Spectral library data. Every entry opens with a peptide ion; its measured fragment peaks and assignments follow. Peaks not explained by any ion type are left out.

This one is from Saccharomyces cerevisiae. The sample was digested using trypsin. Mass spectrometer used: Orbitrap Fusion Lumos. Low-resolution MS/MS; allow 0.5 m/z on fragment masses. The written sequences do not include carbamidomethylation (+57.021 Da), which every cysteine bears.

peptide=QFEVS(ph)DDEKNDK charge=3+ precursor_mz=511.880
```text
[120.3,32] "Imm-F"
[129.1,100] "y1-H2O"
[147.1,65] "y1"
[248.2,49] "a2"
[258.1,46] "b2-H2O"
[262.2,41] "y2"
[359.2,26] "y3-NH3"
[374.6,27] "y6++"
[376.2,87] "y3"
[387.2,46] "b3-H2O"
[466.6,91] "b8-H3PO4++ or y8-H3PO4++"
[486.3,29] "b4-H2O or y4-H2O"
[487.2,33] "b4-NH3 or y4-NH3"
[504.3,56] "y4 or b4"
[633.3,33] "y5"
[748.4,29] "y6"
```
Confidence in the match: 99%

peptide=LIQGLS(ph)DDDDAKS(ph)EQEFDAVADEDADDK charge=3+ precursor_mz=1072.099
```text
[129.1,28] "y1-H2O"
[147.1,12] "y1"
[199.2,100] "a2"
[227.2,30] "b2"
[245.2,9] "y2-NH3"
[262.2,44] "y2"
[282.2,9] "y5++"
[327.1,15] "a3"
[355.3,12] "b3 or b7-H3PO4++"
[359.2,7] "y3-H2O"
[377.1,24] "y3"
[412.2,13] "b4"
[431.1,10] "y4-NH3"
[448.2,32] "y4"
[449.1,11] "y4 M+1"
[546.1,13] "y5-NH3"
[563.2,27] "y5"
[564.2,12] "y5 M+1"
[674.2,11] "y6-H2O or b6-H2O"
[692.2,31] "y6"
[693.3,10] "y6 M+1"
[789.2,11] "y7-H2O or b7-H2O"
[807.2,34] "y7"
[808.3,13] "y7 M+1"
[878.3,80] "y8"
[879.3,33] "y8 M+1"
[977.4,31] "y9"
[978.4,18] "y9 M+1"
[1048.4,22] "y10"
[1049.4,19] "y10 M+1"
[1163.5,21] "y11"
[1164.5,14] "y11 M+1"
[1310.6,14] "y12"
[1311.6,11] "y12 M+1"
```
Confidence in the match: 99%

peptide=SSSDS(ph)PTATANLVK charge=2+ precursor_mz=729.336
```text
[129.1,53] "y1-H2O"
[147.2,100] "y1"
[157.0,35] "b2-H2O"
[175.1,61] "b2"
[244.1,34] "b3-H2O"
[246.2,41] "y2"
[262.2,24] "b3"
[359.2,38] "y3"
[457.8,32] "y9++"
[473.3,26] "y4"
[541.2,39] "y10++"
[544.3,31] "y5"
[550.0,55] "y11-H3PO4++"
[623.2,26] "b6-H2O"
[628.4,29] "y6-NH3"
[645.4,59] "y6"
[716.4,52] "y7"
[817.4,63] "y8"
[914.5,78] "y9"
[915.6,25] "y9 M+1"
[1098.7,34] "y11-H3PO4"
```
Confidence in the match: 95%

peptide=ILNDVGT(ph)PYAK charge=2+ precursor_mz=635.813
```text
[129.1,25] "y1-H2O"
[136.0,12] "Imm-Y"
[199.2,100] "a2"
[227.2,35] "b2"
[381.1,15] "y3"
[456.4,21] "b4"
[478.3,80] "y4"
[538.2,17] "b5-NH3"
[561.4,14] "y5-H3PO4"
[618.4,72] "y6-H3PO4"
[619.2,12] "y6-H3PO4 M+1"
[716.3,17] "y6"
[717.4,26] "y7-H3PO4"
[792.5,20] "b8-H3PO4"
[815.3,12] "y7"
[930.5,15] "y8"
[946.5,42] "y9-H3PO4"
[1044.4,15] "y9"
```
Confidence in the match: 99%